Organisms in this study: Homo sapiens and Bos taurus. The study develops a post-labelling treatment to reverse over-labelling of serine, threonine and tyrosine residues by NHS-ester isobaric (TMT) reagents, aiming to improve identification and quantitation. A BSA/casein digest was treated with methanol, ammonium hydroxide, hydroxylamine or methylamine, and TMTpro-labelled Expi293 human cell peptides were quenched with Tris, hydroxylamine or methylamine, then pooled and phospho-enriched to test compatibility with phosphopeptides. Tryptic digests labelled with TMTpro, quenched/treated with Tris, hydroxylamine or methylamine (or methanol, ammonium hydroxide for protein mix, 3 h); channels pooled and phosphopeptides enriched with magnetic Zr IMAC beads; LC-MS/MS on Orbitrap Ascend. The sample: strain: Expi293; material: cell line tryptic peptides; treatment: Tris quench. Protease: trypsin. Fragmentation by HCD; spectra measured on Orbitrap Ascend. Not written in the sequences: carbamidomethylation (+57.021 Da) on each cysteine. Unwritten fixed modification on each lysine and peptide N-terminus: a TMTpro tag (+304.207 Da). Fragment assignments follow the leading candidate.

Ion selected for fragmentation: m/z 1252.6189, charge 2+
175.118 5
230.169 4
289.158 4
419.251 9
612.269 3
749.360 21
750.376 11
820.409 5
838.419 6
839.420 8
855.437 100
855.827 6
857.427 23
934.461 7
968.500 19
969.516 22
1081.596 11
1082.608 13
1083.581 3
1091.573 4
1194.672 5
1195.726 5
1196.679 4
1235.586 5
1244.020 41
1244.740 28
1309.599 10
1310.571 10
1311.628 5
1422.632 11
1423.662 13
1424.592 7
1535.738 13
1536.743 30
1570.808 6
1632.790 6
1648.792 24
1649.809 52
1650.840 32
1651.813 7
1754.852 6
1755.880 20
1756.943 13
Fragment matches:
y7: 855.437
b12: 1649.809
b11: 1536.743
b4: 749.360
y15: 1755.880
y9+i: 1082.608
b10: 1423.662
y9: 1081.596
b9: 1310.571
b1: 419.251
b6: 934.461
b12-17: 1632.790
y13: 1570.808
y7-17: 838.419
b5: 820.409
y10: 1194.672
y1: 175.118
y2: 289.158
What it could be: {"NTNDANSCQ(+0.98)IIIPQNQVNR": "probable"}
Precursor mass error: -7.1 ppm
Explained intensity: 51%
Backbone bonds with an ion: 10 of 18
Measured neutral mass: 2503.223 Da
Order not shown by the fragments: T2-D4, S7-Q9, P13-V17